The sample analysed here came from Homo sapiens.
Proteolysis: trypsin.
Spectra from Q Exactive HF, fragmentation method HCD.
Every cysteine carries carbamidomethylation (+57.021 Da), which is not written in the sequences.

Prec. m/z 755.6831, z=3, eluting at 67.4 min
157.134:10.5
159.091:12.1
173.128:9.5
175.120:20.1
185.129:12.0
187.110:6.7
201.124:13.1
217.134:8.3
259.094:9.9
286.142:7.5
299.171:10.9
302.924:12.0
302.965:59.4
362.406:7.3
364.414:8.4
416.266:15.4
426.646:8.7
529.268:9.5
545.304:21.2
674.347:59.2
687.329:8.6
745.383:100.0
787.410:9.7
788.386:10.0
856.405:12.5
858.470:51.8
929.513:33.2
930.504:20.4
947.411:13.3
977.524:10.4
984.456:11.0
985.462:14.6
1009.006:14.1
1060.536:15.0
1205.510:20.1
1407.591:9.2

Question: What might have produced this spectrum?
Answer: AKEEASAMEEEMALAEEQLR (prob. 0.99)

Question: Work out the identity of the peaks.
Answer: 175.120 y1 | 416.266 y3 | 545.304 y4 | 674.347 y5 | 745.383 y6 | 858.470 y7 | 929.513 y8 | 1060.536 y9 | 529.268 b5 | 687.329 b7 | 947.411 b9 | 1205.510 b11 | 1407.591 b13 | 157.134 internal AL-CO | 185.129 internal AL | 259.094 internal EE